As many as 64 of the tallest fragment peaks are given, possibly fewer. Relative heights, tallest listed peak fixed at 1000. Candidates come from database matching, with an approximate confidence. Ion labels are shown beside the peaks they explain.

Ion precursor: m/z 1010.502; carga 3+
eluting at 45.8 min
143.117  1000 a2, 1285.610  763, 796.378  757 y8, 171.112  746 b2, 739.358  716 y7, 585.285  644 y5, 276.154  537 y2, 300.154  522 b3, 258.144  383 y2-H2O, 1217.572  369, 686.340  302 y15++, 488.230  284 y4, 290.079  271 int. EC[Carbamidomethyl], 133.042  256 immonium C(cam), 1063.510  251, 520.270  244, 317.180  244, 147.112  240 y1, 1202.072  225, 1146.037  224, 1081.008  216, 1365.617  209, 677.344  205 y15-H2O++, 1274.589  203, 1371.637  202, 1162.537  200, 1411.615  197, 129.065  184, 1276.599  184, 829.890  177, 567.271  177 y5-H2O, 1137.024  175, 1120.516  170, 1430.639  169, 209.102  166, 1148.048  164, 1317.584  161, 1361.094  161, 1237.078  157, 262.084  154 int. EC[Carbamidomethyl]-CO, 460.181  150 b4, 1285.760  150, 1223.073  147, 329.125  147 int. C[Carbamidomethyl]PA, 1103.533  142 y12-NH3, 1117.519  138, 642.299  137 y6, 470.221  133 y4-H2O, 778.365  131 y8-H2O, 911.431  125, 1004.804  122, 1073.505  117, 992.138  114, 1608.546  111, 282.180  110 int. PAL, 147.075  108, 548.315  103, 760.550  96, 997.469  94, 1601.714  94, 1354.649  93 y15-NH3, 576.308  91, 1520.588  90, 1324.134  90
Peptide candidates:
  GLEC[Carbamidomethyl]PALQHRPSPASGPGPGPGLGPGPPDEK [fairly high, 90%]
Mods: carbamidomethylation on C4
Molecular formula: C131H205N39O42S
Monoisotopic mass: 3028.4825 Da
Share of listed intensity explained: 53%
Protein's organism: Homo sapiens
Observed mass: 3028.484 Da
Residues the ladder does not order: G1-L2, P5-G16, P17-L23, P28-D29

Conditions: Sample origin: Homo sapiens. Conditions of this sample: clinical group: histologically normal; time: adult; material: CD8+ T cells; extract: basic reversed-phase peptide fractionation; method: basic reversed-phase fractionation, LTQ Orbitrap Elite; fraction: 08. Digestion enzyme: trypsin. For these spectra the fragmentation method was HCD.